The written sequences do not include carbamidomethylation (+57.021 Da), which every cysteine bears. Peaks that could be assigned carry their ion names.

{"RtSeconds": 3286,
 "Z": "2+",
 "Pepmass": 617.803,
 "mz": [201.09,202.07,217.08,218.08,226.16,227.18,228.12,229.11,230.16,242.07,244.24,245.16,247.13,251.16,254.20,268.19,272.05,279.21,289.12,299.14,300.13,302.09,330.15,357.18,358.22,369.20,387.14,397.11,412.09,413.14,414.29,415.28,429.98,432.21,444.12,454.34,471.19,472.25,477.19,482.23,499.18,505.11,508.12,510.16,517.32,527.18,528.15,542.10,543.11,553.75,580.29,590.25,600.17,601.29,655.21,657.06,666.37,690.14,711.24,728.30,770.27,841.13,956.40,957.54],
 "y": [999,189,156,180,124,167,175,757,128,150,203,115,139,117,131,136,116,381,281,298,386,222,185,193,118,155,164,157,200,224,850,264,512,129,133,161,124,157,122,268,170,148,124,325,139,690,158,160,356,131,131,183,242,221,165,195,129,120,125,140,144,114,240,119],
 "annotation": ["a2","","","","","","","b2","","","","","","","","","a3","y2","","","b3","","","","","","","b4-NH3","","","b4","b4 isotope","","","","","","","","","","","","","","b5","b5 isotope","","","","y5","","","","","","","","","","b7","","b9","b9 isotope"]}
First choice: DIANIQDADLF
Confidence: 99%
Other possibilities: n/a
Modifications: none
Bonds covered: 7 of 10
Protein match: High-affinity zinc uptake system protein ZnuA (znuA, O34966)
Protein positions: 79-89
Peptide ends: one end was not made by the enzyme

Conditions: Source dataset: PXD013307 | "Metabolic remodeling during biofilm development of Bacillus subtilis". Source species: Bacillus subtilis subsp. subtilis NCIB 3610 = ATCC 6051 = DSM 10. Time-resolved study of metabolic remodeling during pellicle biofilm development in Bacillus subtilis, combining metabolomics, transcriptomics and proteomics. Biofilm cells were sampled at time points from 8 to 32 hours of growth; these runs are proteomic analyses of late biofilm time points. Cell pellets lysed in 6 M guanidine HCl with heating, methanol precipitation, reduction/alkylation (TCEP/CAA) in urea, overnight trypsin digestion, Strata-X desalting; peptides analysed by nanoLC-MS/MS on Orbitrap instruments. Recorded for this sample: strain: NCIB 3610; material: pellicle biofilm cells; time: 32 h. Protease: trypsin. Method used for fragmentation: HCD. Fragment masses are of low resolution, good to about 0.5 m/z.